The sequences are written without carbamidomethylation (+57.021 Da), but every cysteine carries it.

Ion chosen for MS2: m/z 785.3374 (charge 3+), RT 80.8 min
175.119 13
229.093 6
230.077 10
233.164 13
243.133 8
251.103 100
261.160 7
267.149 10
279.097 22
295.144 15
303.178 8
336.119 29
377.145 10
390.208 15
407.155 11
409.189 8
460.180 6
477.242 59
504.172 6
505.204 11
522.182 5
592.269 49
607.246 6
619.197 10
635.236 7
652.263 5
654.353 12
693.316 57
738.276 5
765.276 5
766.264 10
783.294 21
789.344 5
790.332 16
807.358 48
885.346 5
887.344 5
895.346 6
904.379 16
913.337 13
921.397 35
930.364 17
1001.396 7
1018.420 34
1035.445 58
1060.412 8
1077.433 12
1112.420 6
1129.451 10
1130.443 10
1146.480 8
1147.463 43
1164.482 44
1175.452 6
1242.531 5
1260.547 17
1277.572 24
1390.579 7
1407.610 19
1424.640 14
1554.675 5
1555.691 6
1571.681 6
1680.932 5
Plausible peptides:
#1 DYGADNFFFLENNNTDSSQR (0.99)
Modified residues: none
Error: +0.9 ppm
Intensity explained: 88%
Bonds covered: 17 of 19
Protein match: Uncharacterized protein (SMACR_04617, A0A8S9A4F5)
Organism: Sordaria macrospora
Order taken from the database: D1-Y2, N6-F7
Fragment ions: y1 175.12, int(NN) 229.09, int(DN) 230.08, int(FL-CO) 233.16, int(LE) 243.13, a2 251.10, int(FL) 261.16, int(FF-CO) 267.15, b2 279.10, int(FF) 295.14, y2 303.18, b3 336.12, int(DNF) 377.15, y3 390.21, b4 407.16, int(NFF) 409.19, y4 477.24, b5-H2O 504.17, b5 522.18, y5 592.27, b6-NH3 619.20, y6 693.32, b7-H2O 765.28, b7-NH3 766.26, b7 783.29, y7-H2O 789.34, y7-NH3 790.33, y7 807.36, y8-NH3 904.38, b8-NH3 913.34, y8 921.40, b8 930.36, y9-NH3 1018.42, y9 1035.45, b9-NH3 1060.41, b9 1077.43, y10-H2O 1146.48, y10-NH3 1147.46, y10 1164.48, y11-NH3 1260.55, y11 1277.57, y12-NH3 1407.61, y12 1424.64, y13-NH3 1554.68, y13-NH3 M+1 1555.69

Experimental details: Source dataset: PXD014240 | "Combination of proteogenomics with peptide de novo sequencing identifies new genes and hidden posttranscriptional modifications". The sample material stems from Sordaria macrospora. Conditions of this sample: strain: R19027 (wild type); genotype: wild type; genome: PRJNA391581; material: mycelium; time: 7 days; medium: BMM liquid medium; method: trypsin digestion, pH 8. The peptides come from proteins digested with trypsin.